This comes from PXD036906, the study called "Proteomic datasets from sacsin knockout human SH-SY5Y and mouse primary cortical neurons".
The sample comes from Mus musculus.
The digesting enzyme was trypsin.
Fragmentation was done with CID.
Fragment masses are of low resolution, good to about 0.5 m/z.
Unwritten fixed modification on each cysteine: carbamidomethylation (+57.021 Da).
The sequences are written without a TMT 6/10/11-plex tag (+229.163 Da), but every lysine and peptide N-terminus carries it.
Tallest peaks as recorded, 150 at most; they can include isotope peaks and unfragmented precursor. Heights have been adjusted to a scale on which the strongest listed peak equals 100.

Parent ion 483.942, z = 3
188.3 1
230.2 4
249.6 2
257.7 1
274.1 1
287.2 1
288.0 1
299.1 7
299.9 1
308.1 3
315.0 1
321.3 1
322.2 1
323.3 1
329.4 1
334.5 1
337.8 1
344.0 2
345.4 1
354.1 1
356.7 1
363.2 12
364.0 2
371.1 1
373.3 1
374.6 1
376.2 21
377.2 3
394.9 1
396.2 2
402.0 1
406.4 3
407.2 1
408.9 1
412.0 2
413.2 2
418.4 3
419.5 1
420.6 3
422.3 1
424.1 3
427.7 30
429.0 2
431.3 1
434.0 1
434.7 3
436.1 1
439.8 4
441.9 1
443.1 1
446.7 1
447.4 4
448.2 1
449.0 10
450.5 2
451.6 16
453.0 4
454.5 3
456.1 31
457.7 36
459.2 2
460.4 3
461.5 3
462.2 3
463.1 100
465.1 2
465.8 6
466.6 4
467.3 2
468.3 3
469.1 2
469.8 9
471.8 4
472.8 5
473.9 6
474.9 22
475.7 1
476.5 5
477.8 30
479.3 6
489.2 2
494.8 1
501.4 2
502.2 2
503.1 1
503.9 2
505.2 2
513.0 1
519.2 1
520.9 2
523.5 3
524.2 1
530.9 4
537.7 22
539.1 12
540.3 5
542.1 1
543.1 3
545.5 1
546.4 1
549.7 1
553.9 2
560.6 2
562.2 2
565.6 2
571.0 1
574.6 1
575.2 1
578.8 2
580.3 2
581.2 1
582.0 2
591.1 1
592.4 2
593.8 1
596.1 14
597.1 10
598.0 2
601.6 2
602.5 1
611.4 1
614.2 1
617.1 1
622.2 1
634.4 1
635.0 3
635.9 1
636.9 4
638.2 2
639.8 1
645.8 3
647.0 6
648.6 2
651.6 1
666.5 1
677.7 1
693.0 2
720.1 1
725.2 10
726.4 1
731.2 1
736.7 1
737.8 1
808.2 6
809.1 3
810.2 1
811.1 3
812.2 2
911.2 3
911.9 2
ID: NPGVQEGYK
Match confidence: confident, 99%
Modifications: only the fixed ones | Molecular formula: C59[13C]8H106N14[15N]2O19 | Monoisotopic mass: 1448.8029 Da | Backbone bonds with an ion: 4 of 8 | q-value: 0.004 | Protein: Bifunctional phosphoribosylaminoimidazole carboxylase/phosphoribosylaminoimidazole succinocarboxamide synthetase (Paics, Q9DCL9) | Protein positions: 112-120 | Organism: Mus musculus | Observed mass: 1448.804 Da | Order not shown by the fragments: P2-E6
Assigned peaks:
ion	m/z
b(7)(2+)	456.1
b(6)(2+) or y(5)(2+)	427.7
precursor-H2O(3+)	477.8
b(8)(2+)	537.7
y(1)	376.2
y(3)	596.1
y(2)	539.1
y(4)(2+) or b(5)(2+)	363.2
y(4) or b(5)	725.2
y(2) iso1	540.3
b(2)-NH3	424.1
y(1) iso1	377.2
b(1)	344.0